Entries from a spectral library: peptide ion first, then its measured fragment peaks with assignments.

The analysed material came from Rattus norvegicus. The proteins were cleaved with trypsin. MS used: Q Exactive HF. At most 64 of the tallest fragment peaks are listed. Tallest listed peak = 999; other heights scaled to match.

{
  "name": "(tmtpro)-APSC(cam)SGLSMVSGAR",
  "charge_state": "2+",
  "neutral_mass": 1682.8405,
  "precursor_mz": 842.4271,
  "ions": [[158.09, 12, "y_1-17"], [175.12, 65, "y_1"], [230.17, 42], [233.18, 18], [288.20, 11], [303.18, 13, "y_3"], [304.23, 14], [305.21, 60, "whole tag"], [323.22, 13], [373.18, 14, "y_4-17"], [375.25, 10], [376.25, 270, "b_1"], [390.21, 19, "y_4"], [423.71, 16], [451.32, 12], [523.77, 15], [532.77, 16], [560.34, 14, "b_3"], [602.26, 12, "int PSC(cam)SGL"], [620.32, 13, "y_6"], [654.81, 13, "y_13^2"], [707.35, 22, "y_7"], [720.37, 11, "b_4"], [807.40, 12, "b_5"], [825.46, 25], [864.42, 29, "b_6"], [877.46, 38, "y_9"], [919.40, 12], [964.49, 46, "y_10"], [977.50, 16, "b_7"], [1046.53, 14, "b_8-18"], [1064.54, 21, "b_8"], [1124.52, 34, "y_11"], [1195.58, 17, "b_9"], [1211.55, 39, "y_12"], [1290.60, 30, "y_13-18"], [1291.58, 33, "y_13-17"], [1294.65, 14, "b_10"], [1308.60, 575, "y_13"], [1379.64, 53], [1451.67, 34], [1454.69, 56], [1492.70, 20], [1505.69, 57], [1509.70, 109], [1512.70, 13], [1521.82, 12], [1522.70, 499], [1527.72, 933], [1552.70, 63], [1557.73, 22], [1665.83, 40], [1682.96, 300], [1683.85, 999, "precursor"]]
}
Assignment confidence: 99%

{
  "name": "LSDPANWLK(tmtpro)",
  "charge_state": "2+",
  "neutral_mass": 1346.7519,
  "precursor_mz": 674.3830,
  "ions": [[110.07, 120], [115.09, 47], [120.08, 77], [136.08, 61], [141.10, 120, "int PA-28"], [159.09, 65, "immonium W"], [169.10, 171, "int PA"], [173.13, 25, "a_2"], [175.12, 38], [183.11, 67, "b_2-18"], [185.09, 43, "int DP-28"], [186.12, 25], [201.12, 26, "b_2"], [212.10, 32], [213.09, 72, "int DP"], [230.17, 99], [255.15, 25], [273.13, 63, "int NW-28"], [283.14, 318, "int PAN"], [284.12, 90, "int DPA"], [298.14, 67, "b_3-18"], [301.13, 60, "int NW"], [305.21, 103, "whole tag"], [316.15, 64, "b_3"], [323.23, 107], [342.16, 28], [348.26, 25], [353.15, 28], [367.23, 24], [371.16, 49, "int SDPA"], [388.29, 60], [398.17, 51, "int DPAN"], [414.21, 25, "int NWL"], [441.22, 94], [450.32, 29], [451.32, 999, "y_1"], [452.19, 32], [466.23, 35, "b_5-18"], [469.22, 96, "int PANW"], [484.24, 53, "b_5"], [537.28, 52], [553.26, 67], [554.31, 25], [563.40, 25], [564.40, 976, "y_2"], [565.28, 34], [565.36, 26], [574.39, 35], [581.26, 71, "b_6-17"], [582.30, 25, "int PANWL"], [584.25, 25], [598.28, 31, "b_6"], [711.41, 49], [750.48, 496, "y_3"], [767.34, 37, "b_7-17"], [784.36, 26, "b_7"], [847.50, 60, "y_4-17"], [864.53, 288, "y_4"], [875.49, 26], [918.54, 31, "y_5-17"], [935.56, 118, "y_5"], [946.54, 35], [1015.59, 164, "y_6-17"], [1032.62, 131, "y_6"]]
}
Assignment confidence: 99%

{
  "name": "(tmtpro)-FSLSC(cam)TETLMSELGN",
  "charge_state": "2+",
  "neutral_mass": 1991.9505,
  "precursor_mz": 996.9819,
  "ions": [[120.08, 261, "immonium F"], [183.15, 108], [190.08, 125, "y_2"], [211.14, 97], [217.08, 137], [230.17, 104], [264.14, 135], [270.18, 159], [282.15, 133], [303.17, 116, "y_3"], [305.21, 120, "whole tag"], [314.14, 200], [401.17, 233], [451.32, 629], [452.28, 132, "b_1"], [455.25, 189], [514.25, 143], [522.36, 608], [552.37, 102], [597.79, 164], [639.40, 250], [652.40, 305, "b_3"], [659.42, 999], [674.42, 139], [710.44, 280], [739.43, 325, "b_4"], [761.47, 143], [762.45, 124], [765.41, 109], [772.50, 281], [843.54, 255], [874.56, 428], [878.50, 117], [891.49, 195], [899.46, 420, "b_5"], [971.59, 191], [972.59, 387], [973.63, 151], [1000.51, 215, "b_6"], [1003.57, 382], [1069.63, 110], [1075.56, 236], [1087.67, 111], [1103.57, 136], [1111.54, 279, "b_7-18"], [1116.65, 176], [1129.55, 418, "b_7"], [1139.55, 130], [1148.75, 166], [1158.71, 561], [1182.73, 564], [1188.64, 195], [1212.59, 774, "b_8-18"], [1230.60, 624, "b_8"], [1301.72, 224], [1324.67, 132], [1325.68, 134, "b_9-18"], [1331.75, 161], [1343.69, 159, "b_9"], [1392.85, 122], [1414.81, 182], [1446.77, 155], [1835.94, 172], [1992.06, 194]]
}
Assignment confidence: 99%

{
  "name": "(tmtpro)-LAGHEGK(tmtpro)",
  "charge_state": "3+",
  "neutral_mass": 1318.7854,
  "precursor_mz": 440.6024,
  "ions": [[110.07, 999, "immonium H"], [195.66, 10], [204.13, 11], [221.10, 31], [226.16, 15, "y_1^2"], [230.17, 57], [232.18, 12], [233.18, 21], [239.11, 23, "int HE-28"], [249.10, 44, "int HE-18"], [254.67, 13, "y_2^2"], [267.11, 46, "int HE"], [279.18, 10], [305.21, 114, "whole tag"], [323.23, 50], [348.20, 13], [353.22, 12], [388.29, 26], [390.30, 68, "a_1"], [392.74, 15], [417.29, 11], [418.30, 335, "b_1"], [434.60, 11, "precursor-18^3"], [435.33, 75], [442.75, 20, "y_6-18^2"], [443.24, 22, "y_6-17^2"], [451.32, 95, "y_1"], [507.34, 13], [508.30, 11], [508.34, 432, "y_2"], [518.36, 70, "a_3"], [545.35, 23], [545.82, 11], [546.36, 715, "b_3"], [614.31, 20], [619.32, 15], [619.37, 55, "y_3-18"], [637.38, 286, "y_3"], [639.43, 19], [652.32, 14], [655.42, 70, "a_4"], [666.39, 24], [683.42, 156, "b_4"], [730.36, 10], [774.44, 145, "y_4"], [812.46, 70, "b_5"], [869.48, 17, "b_6"], [981.50, 14], [989.53, 15], [992.53, 15], [997.52, 12], [999.52, 45], [1003.54, 10], [1005.54, 20], [1007.55, 16], [1009.56, 37], [1011.56, 20], [1015.59, 11], [1129.63, 19], [1141.63, 28], [1146.65, 43], [1159.66, 69], [1164.67, 109], [1319.79, 49, "precursor"]]
}
Assignment confidence: 95%

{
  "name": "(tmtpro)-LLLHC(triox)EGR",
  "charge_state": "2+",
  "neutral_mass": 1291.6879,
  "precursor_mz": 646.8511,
  "ions": [[110.07, 96, "immonium H"], [112.09, 18, "immonium R-17"], [136.08, 32], [158.09, 47, "y_1-17"], [166.10, 20], [167.08, 96], [175.12, 211, "y_1"], [184.11, 70], [214.10, 81], [215.11, 33, "y_2-17"], [230.17, 39], [232.11, 42], [232.14, 999, "y_2"], [242.10, 65], [260.11, 27], [288.20, 26], [305.21, 63, "whole tag"], [323.23, 50], [341.16, 18], [342.15, 20], [343.17, 61, "y_3-18"], [361.18, 567, "y_3"], [390.30, 67, "a_1"], [418.30, 262, "b_1"], [430.20, 24], [451.32, 42], [457.26, 18], [474.28, 34], [494.17, 20, "y_4-18"], [503.39, 28, "a_2"], [512.18, 130, "y_4"], [531.38, 346, "b_2"], [552.37, 20], [567.26, 18], [602.34, 22], [616.47, 40, "a_3"], [644.47, 383, "b_3"], [649.24, 93, "y_5"], [689.37, 87], [690.38, 103], [753.53, 127, "a_4"], [762.32, 36, "y_6"], [781.53, 289, "b_4"], [804.40, 60], [805.40, 107], [824.57, 161], [850.55, 156], [875.40, 31, "y_7"], [916.43, 46], [933.44, 72], [934.45, 171], [951.60, 23], [979.59, 84], [1033.51, 256], [1050.59, 34], [1054.60, 61], [1131.56, 36], [1136.59, 67], [1137.61, 22], [1138.63, 48], [1164.55, 43], [1192.71, 32], [1210.72, 109], [1274.60, 50]]
}
Assignment confidence: 90%